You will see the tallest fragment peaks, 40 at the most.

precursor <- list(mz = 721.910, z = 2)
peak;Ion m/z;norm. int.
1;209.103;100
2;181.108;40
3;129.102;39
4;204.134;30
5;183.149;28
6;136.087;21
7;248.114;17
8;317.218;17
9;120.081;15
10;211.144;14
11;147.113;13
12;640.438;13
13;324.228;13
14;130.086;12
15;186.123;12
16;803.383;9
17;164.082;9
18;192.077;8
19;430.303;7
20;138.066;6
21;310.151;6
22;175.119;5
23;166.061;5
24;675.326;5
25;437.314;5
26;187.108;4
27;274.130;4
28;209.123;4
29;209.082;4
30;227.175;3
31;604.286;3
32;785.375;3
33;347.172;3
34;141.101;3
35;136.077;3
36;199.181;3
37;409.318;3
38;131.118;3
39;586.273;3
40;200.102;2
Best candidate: HATFFAQPILLGK
Estimated confidence: confident
Mods: none | Chemical formula: C70H107N17O16 | Calculated monoisotopic mass: 1441.8082 Da | Share of listed intensity explained: 81% | Bond coverage: 9 of 12 | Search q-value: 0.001 | Order not shown by the fragments: H1-A2, P8-I9
Peak labels:
* 209.103 = b2
* 181.108 = a2
* 129.102 = y1-H2O
* 204.134 = y2
* 183.149 = internal PI-CO
* 317.218 = y3
* 120.081 = F immonium
* 211.144 = internal PI
* 147.113 = y1
* 640.438 = y6
* 324.228 = internal PIL
* 130.086 = y1-NH3
* 186.123 = y2-H2O
* 803.383 = b7
* 430.303 = y4
* 310.151 = b3
* 675.326 = b6
* 437.314 = internal PILL
* 187.108 = y2-NH3
* 227.175 = internal IL
* 604.286 = b5
* 785.375 = b7-H2O
* 347.172 = internal FAQ
* 199.181 = internal IL-CO
* 586.273 = b5-H2O
* 200.102 = internal AQ

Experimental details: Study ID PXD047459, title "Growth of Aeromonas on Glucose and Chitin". Species listed for the study: Aeromonas bestiarum and Aeromonas rivuli. Sample details: strain: DSM 13956; material: culture supernatant (secretome); medium: M9 minimal medium with amorphous chitin 0.5 g/L. Digestion enzyme: trypsin. Instrument: Q Exactive HF, HCD.